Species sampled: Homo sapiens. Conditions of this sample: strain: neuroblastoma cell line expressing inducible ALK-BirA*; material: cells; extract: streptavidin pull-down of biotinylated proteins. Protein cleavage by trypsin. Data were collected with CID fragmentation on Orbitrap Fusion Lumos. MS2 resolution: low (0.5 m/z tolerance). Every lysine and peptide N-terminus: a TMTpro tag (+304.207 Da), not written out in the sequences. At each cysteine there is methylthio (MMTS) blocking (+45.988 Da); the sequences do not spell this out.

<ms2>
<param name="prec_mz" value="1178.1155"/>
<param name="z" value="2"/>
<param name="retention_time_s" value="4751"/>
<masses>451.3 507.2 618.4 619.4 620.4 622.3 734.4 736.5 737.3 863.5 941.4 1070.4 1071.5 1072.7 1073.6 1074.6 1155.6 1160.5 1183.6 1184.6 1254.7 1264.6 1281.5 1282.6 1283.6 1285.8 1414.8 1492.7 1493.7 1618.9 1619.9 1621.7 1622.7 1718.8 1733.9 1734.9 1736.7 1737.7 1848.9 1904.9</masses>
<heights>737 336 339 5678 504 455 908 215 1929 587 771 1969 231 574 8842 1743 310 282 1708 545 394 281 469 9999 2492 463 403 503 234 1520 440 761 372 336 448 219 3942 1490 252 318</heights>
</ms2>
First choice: SDDDGFEIVPIEDPAK, probability 99%
Modified residues: only the fixed ones | Error: +1.1 ppm | Intensity explained: 96% | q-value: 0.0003 | Organism: Homo sapiens | Measured neutral mass: 2354.216 Da
Assigned peaks: 451.3 (y1), 507.2 (b2), 619.4 (y3), 620.4 (y3 M+1), 622.3 (b3), 734.4 (y4), 737.3 (b4), 863.5 (y5), 941.4 (b6), 1070.4 (b7), 1071.5 (b7 M+1), 1073.6 (y7), 1074.6 (y7 M+1), 1183.6 (b8), 1184.6 (b8 M+1), 1254.7 (a9), 1264.6 (b9-H2O), 1282.6 (b9), 1283.6 (b9 M+1), 1285.8 (y9), 1414.8 (y10), 1492.7 (b11), 1493.7 (b11 M+1), 1618.9 (y12), 1619.9 (y12 M+1), 1621.7 (b12), 1622.7 (b12 M+1), 1718.8 (b13-H2O), 1733.9 (y13), 1734.9 (y13 M+1), 1736.7 (b13), 1737.7 (b13 M+1), 1848.9 (y14), 1904.9 (b15)